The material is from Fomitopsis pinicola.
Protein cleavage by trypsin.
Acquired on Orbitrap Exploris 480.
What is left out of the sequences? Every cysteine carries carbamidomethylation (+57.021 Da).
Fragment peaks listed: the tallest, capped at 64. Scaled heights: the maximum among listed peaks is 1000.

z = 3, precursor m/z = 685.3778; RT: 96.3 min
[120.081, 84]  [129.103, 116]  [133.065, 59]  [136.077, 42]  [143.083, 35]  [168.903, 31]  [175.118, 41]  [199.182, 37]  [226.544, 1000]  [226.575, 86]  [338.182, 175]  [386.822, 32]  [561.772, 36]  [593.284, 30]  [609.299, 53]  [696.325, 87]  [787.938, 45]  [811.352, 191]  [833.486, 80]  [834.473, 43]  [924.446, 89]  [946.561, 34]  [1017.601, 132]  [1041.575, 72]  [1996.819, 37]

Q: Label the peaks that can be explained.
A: [(175.118, "y1"), (338.182, "y2"), (609.299, "y5"), (696.325, "y6"), (811.352, "y7"), (924.446, "y8"), (833.486, "b7"), (946.561, "b8"), (1017.601, "b9"), (120.081, "immonium F"), (136.077, "immonium Y")]

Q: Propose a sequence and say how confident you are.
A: KLIETTFLALLDSGVDYR - 99%

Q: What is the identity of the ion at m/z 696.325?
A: That's y6 at m/z 696.325, in other words the last 6 residues (SGVDYR), charge 1+.

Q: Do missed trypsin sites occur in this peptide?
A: The number of missed sites is 1: after K1.

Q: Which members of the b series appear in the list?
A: b7, b8 and b9.